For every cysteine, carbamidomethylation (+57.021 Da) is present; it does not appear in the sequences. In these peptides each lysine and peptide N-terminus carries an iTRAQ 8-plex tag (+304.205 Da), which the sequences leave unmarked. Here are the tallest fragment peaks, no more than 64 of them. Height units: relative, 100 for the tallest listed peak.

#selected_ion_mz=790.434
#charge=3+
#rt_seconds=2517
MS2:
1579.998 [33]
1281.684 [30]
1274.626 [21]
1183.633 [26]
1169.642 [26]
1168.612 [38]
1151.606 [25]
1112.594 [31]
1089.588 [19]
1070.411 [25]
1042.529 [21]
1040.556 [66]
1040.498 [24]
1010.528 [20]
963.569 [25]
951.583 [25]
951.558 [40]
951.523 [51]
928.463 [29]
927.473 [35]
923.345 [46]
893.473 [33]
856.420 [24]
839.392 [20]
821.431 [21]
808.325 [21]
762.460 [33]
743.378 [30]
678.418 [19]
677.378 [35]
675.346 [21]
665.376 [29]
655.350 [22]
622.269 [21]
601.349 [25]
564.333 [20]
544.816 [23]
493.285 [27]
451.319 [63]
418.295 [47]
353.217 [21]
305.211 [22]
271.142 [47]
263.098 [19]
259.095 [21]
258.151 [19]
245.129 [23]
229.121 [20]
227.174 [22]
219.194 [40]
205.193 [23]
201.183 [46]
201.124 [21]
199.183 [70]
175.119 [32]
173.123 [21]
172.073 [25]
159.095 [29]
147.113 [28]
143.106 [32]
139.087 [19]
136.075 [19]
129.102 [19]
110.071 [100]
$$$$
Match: LFGTVEHLQLANSYGLFR
Confidence: almost certain, 99%
Alternatives: none
Modified residues: only the fixed ones
Elemental formula: C103[13C]7H169N28[15N]O29
Calculated monoisotopic mass: 2368.2846 Da
Bond coverage: 9 of 17
From protein: Lipase maturation factor (LMF2, A0ABI7Z643)
Location: 439-456
Species: Felis catus
Neutral mass: 2368.280 Da
Ions assigned:
110.07 → imm H
1040.56 → y9
418.30 → b1
951.56 → b6
1168.61 → y10
927.47 → y8
175.12 → y1
1281.68 → y11
665.38 → b9(2+)
601.35 → b8(2+)
1151.61 → y10-NH3
856.42 → y7
544.82 → b7(2+)
305.21 → intact tag
655.35 → y5
839.39 → y7-NH3
136.08 → imm Y
1089.59 → b17-NH3(2+)

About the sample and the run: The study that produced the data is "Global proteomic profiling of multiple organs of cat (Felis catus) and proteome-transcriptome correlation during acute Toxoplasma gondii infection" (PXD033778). The sample was obtained from Felis catus. Recorded for this sample: time: 7 days post-infection. Digestion of the proteins employed trypsin. Instrument = TripleTOF 5600.